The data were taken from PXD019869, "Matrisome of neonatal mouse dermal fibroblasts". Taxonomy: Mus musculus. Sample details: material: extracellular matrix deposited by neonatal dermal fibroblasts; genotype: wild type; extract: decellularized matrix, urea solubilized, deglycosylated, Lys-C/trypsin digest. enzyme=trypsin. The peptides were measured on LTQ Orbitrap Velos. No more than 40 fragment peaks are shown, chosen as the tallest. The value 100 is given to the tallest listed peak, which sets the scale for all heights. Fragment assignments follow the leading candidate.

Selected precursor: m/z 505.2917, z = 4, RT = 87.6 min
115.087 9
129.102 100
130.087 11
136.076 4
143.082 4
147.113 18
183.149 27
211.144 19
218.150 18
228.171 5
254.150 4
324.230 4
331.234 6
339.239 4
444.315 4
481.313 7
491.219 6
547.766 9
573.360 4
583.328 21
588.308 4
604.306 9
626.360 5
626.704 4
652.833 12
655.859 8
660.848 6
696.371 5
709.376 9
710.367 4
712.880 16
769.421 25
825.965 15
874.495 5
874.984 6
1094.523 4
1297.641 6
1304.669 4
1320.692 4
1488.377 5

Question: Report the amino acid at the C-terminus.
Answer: It is lysine (K).

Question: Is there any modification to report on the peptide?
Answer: Yes (carbamylation on the N-terminus).

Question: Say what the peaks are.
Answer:
ion	m/z
y1+	147.113
y2+	218.150
y3+	331.234
y4+	444.315
y5+	573.360
y11++	655.859
y12++	712.880
y13++	769.421
y14++	825.965
y15++	874.495
y15+++	583.328
b1+	143.082
b4+	481.313
y1-H2O+	129.102
y1-NH3+	130.087
b2-NH3+	254.150
a1+	115.087
internal-PLL	324.230
internal-KPL	339.239

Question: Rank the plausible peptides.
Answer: [+43.0058]-VKPLLNSIRHEDELLAK - 0.85

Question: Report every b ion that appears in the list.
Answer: b1 and b4.

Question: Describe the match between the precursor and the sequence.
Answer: The mass error is +2.8 ppm, as the calculated m/z is 505.2903.

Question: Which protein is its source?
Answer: Myosin-9 (Myh9, Q8VDD5), residues 834 to 850.

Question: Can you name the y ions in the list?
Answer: y1, y2, y3, y4, y5, y11, y12, y13, y14 and y15.